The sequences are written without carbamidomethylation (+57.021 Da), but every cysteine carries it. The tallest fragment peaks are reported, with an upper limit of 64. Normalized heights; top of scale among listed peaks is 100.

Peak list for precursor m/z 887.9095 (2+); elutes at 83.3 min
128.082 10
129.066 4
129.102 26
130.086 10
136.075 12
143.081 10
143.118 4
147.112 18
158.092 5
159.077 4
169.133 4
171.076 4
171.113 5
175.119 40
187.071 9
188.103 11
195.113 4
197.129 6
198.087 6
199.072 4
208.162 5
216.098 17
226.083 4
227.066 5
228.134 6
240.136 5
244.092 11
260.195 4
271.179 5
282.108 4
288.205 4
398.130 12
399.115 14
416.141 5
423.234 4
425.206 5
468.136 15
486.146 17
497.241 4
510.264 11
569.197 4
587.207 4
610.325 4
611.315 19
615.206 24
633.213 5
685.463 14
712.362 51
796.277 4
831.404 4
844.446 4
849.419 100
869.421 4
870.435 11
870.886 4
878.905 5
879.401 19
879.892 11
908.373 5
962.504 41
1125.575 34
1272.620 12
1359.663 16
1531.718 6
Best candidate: QDGDSFYIHTTSTFR 99%
PTMs: none
Theoretical neutral mass: 1773.7958 Da
Mass error: +4.9 ppm
Cleavages seen: 10 of 14
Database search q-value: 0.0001
Protein's organism: Taeniopygia guttata
Neutral mass: 1773.804 Da
Matched peaks: 175.119: y1; 423.234: y3; 510.264: y4; 611.315: y5; 712.362: y6; 849.419: y7; 962.504: y8; 1125.575: y9; 1359.663: y11; 1531.718: y13; 244.092: b2; 416.141: b4; 158.092: y1-NH3; 831.404: y7-H2O; 226.083: b2-H2O; 227.066: b2-NH3; 398.130: b4-H2O; 399.115: b4-NH3; 486.146: b5-NH3; 633.213: b6-NH3; 796.277: b7-NH3; 908.373: b8-H2O; 216.098: a2; 878.905: p-H2O 2+; 136.075: immonium Y

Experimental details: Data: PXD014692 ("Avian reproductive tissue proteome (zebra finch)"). In terms of species, the sample is from Taeniopygia guttata. Experimental condition: run type: fraction series; extract: RIPA buffer protein extract, SDS-PAGE in-gel tryptic digest. Digestion was done with trypsin. Spectra from Q Exactive, fragmentation method HCD.